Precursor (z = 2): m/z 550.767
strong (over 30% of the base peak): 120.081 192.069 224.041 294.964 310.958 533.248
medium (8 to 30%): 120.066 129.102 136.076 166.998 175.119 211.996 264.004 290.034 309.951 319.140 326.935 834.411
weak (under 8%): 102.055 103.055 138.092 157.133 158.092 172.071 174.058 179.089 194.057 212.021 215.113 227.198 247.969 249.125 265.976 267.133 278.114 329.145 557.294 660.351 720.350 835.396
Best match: KVEEAYNFT, probability 0.75
Measured neutral mass: 1099.519 Da
Ion assignments:
102.06: y1-H2O
120.07: y1
120.08: imm. F
136.08: imm. Y
249.13: y2-H2O
267.13: y2
557.29: b5
720.35: b6
834.41: b7

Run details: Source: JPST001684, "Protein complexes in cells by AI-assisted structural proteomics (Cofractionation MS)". Organism of origin: Bacillus subtilis subsp. subtilis str. 168. Recorded for this sample: strain: 168. The protease used was trypsin. Tandem mass spectra were obtained on Q Exactive.